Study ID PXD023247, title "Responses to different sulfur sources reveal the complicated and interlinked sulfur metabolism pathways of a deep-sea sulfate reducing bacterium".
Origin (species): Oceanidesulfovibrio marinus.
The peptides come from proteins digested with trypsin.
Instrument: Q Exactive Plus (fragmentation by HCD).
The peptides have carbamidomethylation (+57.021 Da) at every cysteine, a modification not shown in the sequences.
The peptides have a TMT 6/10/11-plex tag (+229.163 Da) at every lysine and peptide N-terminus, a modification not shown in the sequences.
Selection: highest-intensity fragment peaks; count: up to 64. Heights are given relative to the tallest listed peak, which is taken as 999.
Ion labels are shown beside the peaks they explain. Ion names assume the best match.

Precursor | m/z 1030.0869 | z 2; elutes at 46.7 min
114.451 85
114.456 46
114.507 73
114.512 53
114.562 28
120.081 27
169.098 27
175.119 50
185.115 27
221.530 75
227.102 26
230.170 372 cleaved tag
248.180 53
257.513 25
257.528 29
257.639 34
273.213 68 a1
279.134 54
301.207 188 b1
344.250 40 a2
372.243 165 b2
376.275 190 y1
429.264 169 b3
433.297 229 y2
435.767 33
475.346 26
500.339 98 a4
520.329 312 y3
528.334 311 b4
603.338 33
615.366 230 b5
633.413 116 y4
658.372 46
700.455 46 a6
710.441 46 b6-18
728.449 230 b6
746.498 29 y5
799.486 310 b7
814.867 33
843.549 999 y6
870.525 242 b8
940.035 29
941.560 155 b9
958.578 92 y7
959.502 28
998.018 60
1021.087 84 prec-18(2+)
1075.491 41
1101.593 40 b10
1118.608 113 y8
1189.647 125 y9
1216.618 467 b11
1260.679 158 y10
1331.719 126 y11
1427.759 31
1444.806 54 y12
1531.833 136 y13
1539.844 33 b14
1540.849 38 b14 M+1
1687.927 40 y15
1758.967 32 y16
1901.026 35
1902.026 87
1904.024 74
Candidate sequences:
#1 AAGVSLAAACDPLLSGK: near certain
Modified residues: only the fixed ones
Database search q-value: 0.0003
Protein: 4-hydroxythreonine-4-phosphate dehydrogenase PdxA (pdxA, A0ABX6NCI3)
Residues: 101-117
Precursor neutral mass: 2058.159 Da